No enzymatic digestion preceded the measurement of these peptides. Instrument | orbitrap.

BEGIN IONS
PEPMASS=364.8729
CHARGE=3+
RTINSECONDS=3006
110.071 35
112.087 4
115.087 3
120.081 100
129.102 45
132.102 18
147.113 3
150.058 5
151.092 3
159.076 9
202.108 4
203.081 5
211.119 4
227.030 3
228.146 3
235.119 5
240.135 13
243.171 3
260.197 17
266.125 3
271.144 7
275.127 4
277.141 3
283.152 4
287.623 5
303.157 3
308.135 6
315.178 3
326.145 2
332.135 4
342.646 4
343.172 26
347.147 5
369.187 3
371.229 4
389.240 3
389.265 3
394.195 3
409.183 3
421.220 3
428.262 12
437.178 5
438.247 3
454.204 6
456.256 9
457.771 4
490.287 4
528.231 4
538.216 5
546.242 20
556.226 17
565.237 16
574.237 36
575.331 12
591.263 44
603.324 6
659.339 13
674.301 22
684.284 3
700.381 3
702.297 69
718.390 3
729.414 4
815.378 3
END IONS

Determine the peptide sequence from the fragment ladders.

The precursor m/z of 364.8729 at charge 3+ translates to a neutral mass of 1091.597 Da.

y ladder, starting at 19.018 for water plus a proton, read from the C-terminus:
y1 132.102: +113.084 = L/I
y2 260.197: +128.095 = K
y3 389.240: +129.043 = E
y4 490.287: +101.047 = T
Interval from the last y ion to the full peptide (MH+): 602.32 = a gap, left open

b ladder from the N-terminus, baseline proton = 1.007:
b? 343.172: +342.165 = a gap, perhaps R + W
b? 456.256: +113.084 = L/I
b? 603.324: +147.068 = F

From these steps alone: <342.165>LFTEKL. Any L could be I.

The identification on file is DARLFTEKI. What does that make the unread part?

DAR weighs 342.165, for the gap of 342.165.
The whole peptide comes to 1091.598 Da, against 1091.597 measured.

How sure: 99%
Fragment assignments: 120.08 -> immonium F, 343.17 -> b3, 132.10 -> y1, 260.20 -> y2, 575.33 -> a5, 428.26 -> a4, 159.08 -> a2, 456.26 -> b4, 603.32 -> b5, 490.29 -> y4, 371.23 -> y3-18, 112.09 -> immonium R-17, 315.18 -> a3, 389.24 -> y3, 438.25 -> b4-18, 243.17 -> y2-17, 326.15 -> b3-17